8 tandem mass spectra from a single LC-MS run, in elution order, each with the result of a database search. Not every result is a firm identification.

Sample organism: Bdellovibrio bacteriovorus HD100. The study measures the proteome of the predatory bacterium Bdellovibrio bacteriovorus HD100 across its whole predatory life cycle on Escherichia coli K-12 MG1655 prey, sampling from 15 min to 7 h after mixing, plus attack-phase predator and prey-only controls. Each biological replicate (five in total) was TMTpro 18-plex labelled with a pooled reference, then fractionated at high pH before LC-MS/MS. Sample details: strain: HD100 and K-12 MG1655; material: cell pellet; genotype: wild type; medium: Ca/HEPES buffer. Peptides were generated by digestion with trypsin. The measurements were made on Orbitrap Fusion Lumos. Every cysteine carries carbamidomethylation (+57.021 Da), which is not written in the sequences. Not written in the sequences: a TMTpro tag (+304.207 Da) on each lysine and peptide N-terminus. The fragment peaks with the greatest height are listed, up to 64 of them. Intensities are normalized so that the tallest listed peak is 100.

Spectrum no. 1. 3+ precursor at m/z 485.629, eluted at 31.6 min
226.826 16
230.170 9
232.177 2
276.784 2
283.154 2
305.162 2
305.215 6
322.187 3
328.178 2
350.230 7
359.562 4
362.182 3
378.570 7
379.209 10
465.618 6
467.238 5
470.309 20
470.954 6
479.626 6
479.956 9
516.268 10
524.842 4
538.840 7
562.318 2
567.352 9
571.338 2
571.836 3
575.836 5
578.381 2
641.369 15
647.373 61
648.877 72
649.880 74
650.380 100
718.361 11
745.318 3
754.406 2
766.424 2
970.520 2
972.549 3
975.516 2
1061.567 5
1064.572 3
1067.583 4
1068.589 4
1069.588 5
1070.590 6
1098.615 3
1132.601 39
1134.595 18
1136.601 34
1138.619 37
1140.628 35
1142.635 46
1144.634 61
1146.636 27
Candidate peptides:
- KTTHGFR: 0.90
Modified residues: only the fixed ones
Elemental formula: C53[13C]14H109N15[15N]4O16
Calculated mass: 1453.8651 Da
Bond coverage: 4 of 6
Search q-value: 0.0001
From protein: Large ribosomal subunit protein bL34 (rpmH, A0A150WQE0)
Position in protein: 13-19
Peaks accounted for: 305.16 is y2-NH3, 305.22 is cleaved tag, 322.19 is y2, 362.18 is y3-NH3, 379.21 is y3, 470.31 is b3²⁺, 479.63 is p-H2O³⁺, 479.96 is p-NH3³⁺, 516.27 is y4, 538.84 is b4²⁺, 567.35 is b5²⁺, 718.36 is y6

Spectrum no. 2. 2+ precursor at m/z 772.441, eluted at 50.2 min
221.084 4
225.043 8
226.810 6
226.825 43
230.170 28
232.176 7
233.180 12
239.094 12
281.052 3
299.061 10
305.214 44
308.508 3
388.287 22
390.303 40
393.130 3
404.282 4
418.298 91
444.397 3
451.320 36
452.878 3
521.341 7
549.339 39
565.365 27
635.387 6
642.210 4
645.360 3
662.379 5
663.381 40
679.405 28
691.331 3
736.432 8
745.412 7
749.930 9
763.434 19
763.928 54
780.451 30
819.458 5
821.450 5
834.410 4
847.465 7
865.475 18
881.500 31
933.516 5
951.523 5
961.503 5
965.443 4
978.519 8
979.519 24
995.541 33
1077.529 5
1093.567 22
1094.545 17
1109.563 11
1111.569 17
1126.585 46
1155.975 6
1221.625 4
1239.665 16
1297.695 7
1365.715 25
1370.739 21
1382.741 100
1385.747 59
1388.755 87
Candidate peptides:
- LMNTTNNK: 0.99
Modified residues: only the fixed ones
Elemental formula: C53[13C]14H116N14[15N]4O20S
Calculated mass: 1542.8685 Da
Bond coverage: 7 of 7
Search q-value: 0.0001
From protein: Putative secreted protein (Bd0471, Q6MQJ5)
Position in protein: 4-11
Peaks accounted for: 305.21 is cleaved tag, 390.30 is a1, 418.30 is b1, 451.32 is y1, 521.34 is a2, 549.34 is b2, 565.37 is y2, 635.39 is a3, 662.38 is y3-NH3, 663.38 is b3, 679.41 is y3, 763.43 is p-H2O²⁺, 763.93 is p-NH3²⁺, 780.45 is y4, 847.47 is b5-H2O, 865.48 is b5, 881.50 is y5, 951.52 is a6, 961.50 is b6-H2O, 978.52 is y6-NH3, 979.52 is b6, 995.54 is y6, 1093.57 is b7, 1109.56 is y7-NH3, 1126.59 is y7

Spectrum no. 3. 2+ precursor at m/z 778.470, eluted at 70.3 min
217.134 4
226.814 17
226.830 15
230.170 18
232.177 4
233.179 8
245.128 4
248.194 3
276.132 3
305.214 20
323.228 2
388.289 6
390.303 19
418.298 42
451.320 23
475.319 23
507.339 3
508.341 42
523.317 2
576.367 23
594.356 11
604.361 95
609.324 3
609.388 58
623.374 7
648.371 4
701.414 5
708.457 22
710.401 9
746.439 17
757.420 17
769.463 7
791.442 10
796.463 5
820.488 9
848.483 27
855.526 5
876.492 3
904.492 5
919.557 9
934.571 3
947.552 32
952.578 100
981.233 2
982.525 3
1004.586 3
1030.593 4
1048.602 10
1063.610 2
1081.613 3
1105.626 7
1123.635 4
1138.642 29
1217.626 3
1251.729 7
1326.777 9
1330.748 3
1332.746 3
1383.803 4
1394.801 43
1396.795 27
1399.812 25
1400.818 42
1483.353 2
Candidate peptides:
- LGEPFVTGK: 0.99
Modified residues: only the fixed ones
Elemental formula: C60[13C]14H120N12[15N]4O19
Calculated mass: 1554.9267 Da
Bond coverage: 8 of 8
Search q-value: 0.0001
From protein: histidine kinase (Bd3367, Q6MI13)
Position in protein: 354-362
Peaks accounted for: 217.13 is internal PF-CO, 245.13 is internal PF, 305.21 is cleaved tag, 390.30 is a1, 418.30 is b1, 451.32 is y1, 475.32 is b2, 508.34 is y2, 576.37 is a3, 604.36 is b3, 609.39 is y3, 701.41 is b4, 708.46 is y4, 769.46 is p-H2O²⁺, 820.49 is a5, 848.48 is b5, 855.53 is y5, 919.56 is a6, 934.57 is y6-H2O, 947.55 is b6, 952.58 is y6, 1030.59 is b7-H2O, 1048.60 is b7, 1063.61 is y7-H2O, 1081.61 is y7, 1105.63 is b8, 1138.64 is y8

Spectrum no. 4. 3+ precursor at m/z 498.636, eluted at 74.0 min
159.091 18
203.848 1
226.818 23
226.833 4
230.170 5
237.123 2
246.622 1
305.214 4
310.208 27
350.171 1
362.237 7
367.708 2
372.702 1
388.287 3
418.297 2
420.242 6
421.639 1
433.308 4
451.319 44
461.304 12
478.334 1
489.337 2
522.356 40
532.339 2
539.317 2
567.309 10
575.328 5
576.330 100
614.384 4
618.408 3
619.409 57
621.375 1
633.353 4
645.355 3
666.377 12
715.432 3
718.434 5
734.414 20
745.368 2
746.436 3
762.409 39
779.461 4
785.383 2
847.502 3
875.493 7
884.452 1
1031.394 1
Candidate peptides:
- GVDWLPAK: 0.99
Modified residues: only the fixed ones
Elemental formula: C58[13C]14H114N12[15N]4O17
Calculated mass: 1492.8899 Da
Bond coverage: 7 of 7
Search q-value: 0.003
From protein: tRNA-specific adenosine deaminase (tadA, Q6MR63)
Position in protein: 272-279
Peaks accounted for: 159.09 is immonium W, 305.21 is cleaved tag, 310.21 is y3²⁺, 362.24 is b1, 433.31 is a2, 451.32 is y1, 461.30 is b2, 522.36 is y2, 576.33 is b3, 619.41 is y3, 734.41 is a4, 762.41 is b4, 847.50 is a5, 875.49 is b5

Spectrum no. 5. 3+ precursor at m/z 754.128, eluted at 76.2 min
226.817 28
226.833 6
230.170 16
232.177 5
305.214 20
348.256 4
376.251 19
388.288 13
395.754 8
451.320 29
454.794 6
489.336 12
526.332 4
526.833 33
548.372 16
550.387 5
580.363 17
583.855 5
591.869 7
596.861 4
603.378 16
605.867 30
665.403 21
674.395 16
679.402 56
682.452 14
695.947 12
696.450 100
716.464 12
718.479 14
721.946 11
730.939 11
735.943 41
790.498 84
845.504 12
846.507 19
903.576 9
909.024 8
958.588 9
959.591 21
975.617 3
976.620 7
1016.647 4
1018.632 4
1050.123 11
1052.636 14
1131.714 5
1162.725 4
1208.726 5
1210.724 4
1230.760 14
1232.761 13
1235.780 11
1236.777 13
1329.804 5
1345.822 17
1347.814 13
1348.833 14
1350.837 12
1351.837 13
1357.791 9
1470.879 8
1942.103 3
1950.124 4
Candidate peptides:
- SKLDGTFIPLEK: 0.99
Modified residues: only the fixed ones
Elemental formula: C86[13C]21H177N17[15N]6O28
Calculated mass: 2259.3660 Da
Bond coverage: 6 of 11
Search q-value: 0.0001
From protein: histidine kinase (Bd1571, Q6MMQ5)
Position in protein: 244-255
Peaks accounted for: 305.21 is cleaved tag, 395.75 is y4²⁺, 451.32 is y1, 526.83 is b4²⁺, 580.36 is y2, 596.86 is b6-H2O²⁺, 605.87 is b6²⁺, 679.40 is b7²⁺, 735.94 is b8²⁺, 790.50 is y4, 903.58 is y5, 1208.73 is y8, 1210.72 is b6, 1329.80 is a7, 1357.79 is b7, 1470.88 is b8
Likely also present: ALNIELKP, charge 2, m/z 753.48; its peaks: 489.34 is b2, 548.37 is y2, 603.38 is b3, 716.46 is b4, 845.50 is b5, 958.59 is b6

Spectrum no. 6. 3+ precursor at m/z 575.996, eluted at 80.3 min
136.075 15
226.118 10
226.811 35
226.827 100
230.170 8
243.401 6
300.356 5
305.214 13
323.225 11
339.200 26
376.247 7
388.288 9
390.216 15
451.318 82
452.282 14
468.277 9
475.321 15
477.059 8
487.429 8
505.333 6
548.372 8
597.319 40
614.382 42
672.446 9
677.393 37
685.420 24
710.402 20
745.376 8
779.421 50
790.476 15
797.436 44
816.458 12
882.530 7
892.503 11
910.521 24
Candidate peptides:
- YEISLMAYK: 0.99
Modified residues: only the fixed ones
Elemental formula: C68[13C]14H130N12[15N]4O21S
Calculated mass: 1724.9668 Da
Bond coverage: 8 of 8
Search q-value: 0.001
From protein: Probable O-linked GlcNAc transferase (Bd3840, Q6MGT2)
Position in protein: 394-402
Peaks accounted for: 136.08 is immonium Y, 305.21 is cleaved tag, 451.32 is y1, 468.28 is b1, 597.32 is b2, 614.38 is y2, 685.42 is y3, 710.40 is b3, 779.42 is b4-H2O, 797.44 is b4, 816.46 is y4, 882.53 is a5, 892.50 is b5-H2O, 910.52 is b5

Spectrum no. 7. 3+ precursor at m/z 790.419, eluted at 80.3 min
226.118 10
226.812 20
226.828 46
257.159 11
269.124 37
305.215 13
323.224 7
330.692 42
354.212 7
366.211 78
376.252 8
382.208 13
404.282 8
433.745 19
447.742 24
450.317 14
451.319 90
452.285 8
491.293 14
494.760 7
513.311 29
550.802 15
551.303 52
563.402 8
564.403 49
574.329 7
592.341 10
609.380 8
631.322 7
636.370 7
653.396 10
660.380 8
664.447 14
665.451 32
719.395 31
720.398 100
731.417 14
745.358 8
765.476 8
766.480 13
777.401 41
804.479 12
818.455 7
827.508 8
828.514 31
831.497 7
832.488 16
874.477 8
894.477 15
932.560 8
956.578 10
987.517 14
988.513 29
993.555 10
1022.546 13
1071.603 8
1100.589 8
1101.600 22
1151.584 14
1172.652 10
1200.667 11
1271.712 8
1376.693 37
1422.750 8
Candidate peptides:
- AHFAYVPQEGFIMNATLR: 0.99
Modified residues: only the fixed ones
Elemental formula: C103[13C]7H166N26[15N]2O28S
Calculated mass: 2368.2323 Da
Bond coverage: 10 of 17
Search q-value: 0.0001
From protein: ABC-type transporter with fused ATP-binding and permease domain (Bd2542, Q6MK69)
Position in protein: 415-432
Peaks accounted for: 257.16 is b2²⁺, 305.22 is cleaved tag, 330.69 is b3²⁺, 366.21 is b4²⁺, 376.25 is b1, 447.74 is b5²⁺, 513.31 is b2, 574.33 is y5, 631.32 is y11-H2O²⁺, 660.38 is b3, 731.42 is b4, 818.46 is y7, 894.48 is b5, 993.56 is b6, 1022.55 is y9, 1151.58 is y10, 1376.69 is y12

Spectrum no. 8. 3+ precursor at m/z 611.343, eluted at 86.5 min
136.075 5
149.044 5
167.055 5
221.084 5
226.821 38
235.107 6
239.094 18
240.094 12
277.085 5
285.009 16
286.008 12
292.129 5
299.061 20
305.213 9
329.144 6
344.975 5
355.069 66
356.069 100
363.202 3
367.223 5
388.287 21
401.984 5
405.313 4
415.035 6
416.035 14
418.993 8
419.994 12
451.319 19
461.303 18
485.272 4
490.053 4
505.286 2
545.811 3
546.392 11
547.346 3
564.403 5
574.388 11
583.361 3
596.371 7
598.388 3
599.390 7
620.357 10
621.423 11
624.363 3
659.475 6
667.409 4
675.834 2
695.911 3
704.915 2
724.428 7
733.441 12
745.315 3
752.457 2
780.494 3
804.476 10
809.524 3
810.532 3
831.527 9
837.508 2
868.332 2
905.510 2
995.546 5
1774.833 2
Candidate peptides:
- LSDLAM[Oxidation]EMGLK: 0.80
- LSDLAMEM[Oxidation]GLK: 0.10
The peaks do not settle the modification site.
From protein: Translation initiation factor IF-2 (infB, Q6MMS6)
Position in protein: 397-407
Peaks accounted for, assuming the first: 305.21 is cleaved tag, 451.32 is y1, 546.39 is y2-H2O, 564.40 is y2, 620.36 is b3, 621.42 is y3, 733.44 is b4, 804.48 is b5